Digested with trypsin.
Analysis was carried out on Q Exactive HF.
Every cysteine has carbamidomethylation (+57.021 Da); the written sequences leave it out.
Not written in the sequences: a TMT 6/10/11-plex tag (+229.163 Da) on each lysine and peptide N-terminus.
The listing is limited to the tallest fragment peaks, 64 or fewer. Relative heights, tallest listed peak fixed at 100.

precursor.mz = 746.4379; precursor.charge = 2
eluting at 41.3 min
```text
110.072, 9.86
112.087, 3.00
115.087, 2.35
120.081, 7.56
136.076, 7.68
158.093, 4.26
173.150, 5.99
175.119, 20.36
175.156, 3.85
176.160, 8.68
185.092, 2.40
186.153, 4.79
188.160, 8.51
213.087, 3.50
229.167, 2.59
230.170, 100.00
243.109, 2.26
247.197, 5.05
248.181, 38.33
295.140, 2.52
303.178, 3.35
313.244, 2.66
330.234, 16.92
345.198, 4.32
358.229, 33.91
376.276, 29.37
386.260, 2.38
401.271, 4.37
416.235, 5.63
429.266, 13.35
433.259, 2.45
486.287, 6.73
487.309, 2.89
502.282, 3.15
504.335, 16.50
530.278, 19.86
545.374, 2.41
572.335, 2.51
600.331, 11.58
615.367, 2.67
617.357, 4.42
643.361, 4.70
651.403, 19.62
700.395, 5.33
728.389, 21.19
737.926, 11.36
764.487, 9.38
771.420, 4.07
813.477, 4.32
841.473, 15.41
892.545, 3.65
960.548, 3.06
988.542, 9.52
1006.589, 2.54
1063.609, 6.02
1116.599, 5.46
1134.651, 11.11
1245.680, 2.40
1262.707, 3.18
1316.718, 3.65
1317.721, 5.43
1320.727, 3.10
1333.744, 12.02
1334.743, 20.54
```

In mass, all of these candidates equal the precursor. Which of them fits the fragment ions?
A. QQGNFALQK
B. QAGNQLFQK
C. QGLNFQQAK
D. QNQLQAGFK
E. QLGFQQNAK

B, peptide QAGNQLFQK. Matches among the b and y ions: 8 for A, 16 for B, 4 for C, 8 for D and 4 for E.

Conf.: 99%
Peaks accounted for:
ion	m/z
immonium F	120.081
whole tag	230.170
int NQ	243.109
a1	330.234
b1	358.229
y1	376.276
a2	401.271
b2	429.266
b3	486.287
y2-NH3	487.309
y2	504.335
a4	572.335
b4	600.331
y3	651.403
a5	700.395
b5	728.389
p-NH3++	737.926
y4	764.487
a6	813.477
b6	841.473
y5	892.545
a7	960.548
b7	988.542
y6	1006.589
y7	1063.609
b8	1116.599
y8	1134.651